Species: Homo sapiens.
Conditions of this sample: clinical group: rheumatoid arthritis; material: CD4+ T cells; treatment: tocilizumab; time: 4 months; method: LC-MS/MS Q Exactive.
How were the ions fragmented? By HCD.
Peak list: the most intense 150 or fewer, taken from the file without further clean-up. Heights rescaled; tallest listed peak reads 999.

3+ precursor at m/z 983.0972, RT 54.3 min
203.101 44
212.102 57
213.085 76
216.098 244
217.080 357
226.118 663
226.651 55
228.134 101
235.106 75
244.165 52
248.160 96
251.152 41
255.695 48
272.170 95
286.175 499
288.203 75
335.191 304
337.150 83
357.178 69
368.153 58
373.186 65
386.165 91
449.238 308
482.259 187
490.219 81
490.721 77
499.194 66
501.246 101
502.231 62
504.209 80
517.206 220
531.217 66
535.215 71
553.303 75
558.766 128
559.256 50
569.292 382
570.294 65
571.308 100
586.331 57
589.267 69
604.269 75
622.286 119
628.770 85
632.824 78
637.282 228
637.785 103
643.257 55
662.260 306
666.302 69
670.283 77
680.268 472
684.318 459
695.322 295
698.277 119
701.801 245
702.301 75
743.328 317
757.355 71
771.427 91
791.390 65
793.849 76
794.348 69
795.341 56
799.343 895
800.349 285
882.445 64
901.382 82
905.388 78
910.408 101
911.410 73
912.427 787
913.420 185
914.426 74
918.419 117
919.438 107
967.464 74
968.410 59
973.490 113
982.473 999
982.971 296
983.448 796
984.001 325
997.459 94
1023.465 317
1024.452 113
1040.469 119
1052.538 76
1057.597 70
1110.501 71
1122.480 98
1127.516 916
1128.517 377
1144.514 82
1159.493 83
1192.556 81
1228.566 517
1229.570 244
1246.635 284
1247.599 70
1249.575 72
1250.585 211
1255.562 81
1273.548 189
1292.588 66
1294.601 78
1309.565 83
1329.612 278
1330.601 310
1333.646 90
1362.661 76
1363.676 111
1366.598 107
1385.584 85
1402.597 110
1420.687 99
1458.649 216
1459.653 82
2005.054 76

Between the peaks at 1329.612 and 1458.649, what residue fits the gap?
Subtraction gives 129.037, which matches the residue mass of glutamate (E) (129.043).

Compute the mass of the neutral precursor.
Neutral mass: 2946.270 Da; formula: (m/z − 1.00728) × 3.

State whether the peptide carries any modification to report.
No, nothing to report.

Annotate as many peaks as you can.
y10: 1127.516
y7: 799.343
y8: 912.427
y11: 1228.566
y6: 684.318
y5: 569.292
y10 M+1: 1128.517
b2: 217.080
y9-NH3: 1023.465
y3: 335.191
internal-PQFQGH: 695.322
y7 M+1: 800.349
y12: 1329.612
y11 M+1: 1229.570
y13: 1458.649
y4: 482.259
internal-PQFQ: 501.246
y2: 248.160
y13 M+1: 1459.653
y10-NH3: 1110.501
internal-QID: 357.178
y6-H2O: 666.302
y5 M+1: 570.294
internal-PQF: 373.186
internal-EPQF: 502.231

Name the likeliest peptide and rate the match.
SEPQFQGHSQSFEETTSQIDDSFSTK (strong) / SEPQFQGHSQFSEETTSQIDDSFSTK (very weak)
Two adjacent residues could be the other way round.

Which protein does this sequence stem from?
Beta/gamma crystallin domain-containing protein 1 (CRYBG1, Q9Y4K1), residues 1829 to 1854.